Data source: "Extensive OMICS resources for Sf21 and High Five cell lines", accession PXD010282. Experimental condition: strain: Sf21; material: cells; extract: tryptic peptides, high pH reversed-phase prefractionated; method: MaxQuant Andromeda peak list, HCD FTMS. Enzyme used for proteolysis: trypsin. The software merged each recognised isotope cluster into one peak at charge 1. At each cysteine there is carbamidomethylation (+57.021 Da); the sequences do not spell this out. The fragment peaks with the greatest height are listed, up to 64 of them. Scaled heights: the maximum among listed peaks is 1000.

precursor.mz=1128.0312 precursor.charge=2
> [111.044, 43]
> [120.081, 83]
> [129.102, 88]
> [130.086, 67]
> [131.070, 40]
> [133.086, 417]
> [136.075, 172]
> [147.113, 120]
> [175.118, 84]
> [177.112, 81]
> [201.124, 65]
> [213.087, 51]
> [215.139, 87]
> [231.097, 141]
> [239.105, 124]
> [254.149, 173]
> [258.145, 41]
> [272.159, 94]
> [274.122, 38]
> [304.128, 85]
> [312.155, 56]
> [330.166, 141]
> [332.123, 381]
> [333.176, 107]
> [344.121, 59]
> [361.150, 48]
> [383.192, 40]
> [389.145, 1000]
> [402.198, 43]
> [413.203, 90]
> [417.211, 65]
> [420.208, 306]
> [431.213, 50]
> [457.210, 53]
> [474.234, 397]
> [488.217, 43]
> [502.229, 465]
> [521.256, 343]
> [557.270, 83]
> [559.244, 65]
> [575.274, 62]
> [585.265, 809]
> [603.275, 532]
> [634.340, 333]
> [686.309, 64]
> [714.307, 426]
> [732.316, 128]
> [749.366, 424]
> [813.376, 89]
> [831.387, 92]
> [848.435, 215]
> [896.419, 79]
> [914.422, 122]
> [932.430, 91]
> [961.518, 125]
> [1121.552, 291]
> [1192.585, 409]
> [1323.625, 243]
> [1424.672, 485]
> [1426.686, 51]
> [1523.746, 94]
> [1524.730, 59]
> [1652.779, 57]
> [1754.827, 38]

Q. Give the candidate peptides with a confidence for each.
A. [-17.0265]-QGYGLTEVTMACLVDLTSGEK
Reliability: 99%

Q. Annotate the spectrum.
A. 129.102 (y1-H2O), 130.086 (y1-NH3), 136.075 (imm. Y), 147.113 (y1), 201.124 (internal VT), 213.087 (internal TE-H2O), 215.139 (internal LT), 231.097 (internal TE), 254.149 (internal GLT-H2O), 258.145 (y2-H2O), 272.159 (internal GLT), 274.122 (internal CL), 304.128 (a3), 312.155 (internal TEV-H2O), 330.166 (internal TEV), 332.123 (b3), 333.176 (y3), 361.150 (a4), 389.145 (b4), 402.198 (y4-H2O), 420.208 (y4), 431.213 (internal TEVT), 474.234 (a5), 488.217 (internal CLVD), 502.229 (b5), 521.256 (y5), 585.265 (b6-H2O), 603.275 (b6), 634.340 (y6), 714.307 (b7-H2O), 732.316 (b7), 749.366 (y7), 813.376 (b8-H2O), 831.387 (b8), 848.435 (y8), 914.422 (b9-H2O), 932.430 (b9), 961.518 (y9), 1121.552 (y10), 1192.585 (y11), 1323.625 (y12), 1424.672 (y13), 1523.746 (y14), 1652.779 (y15)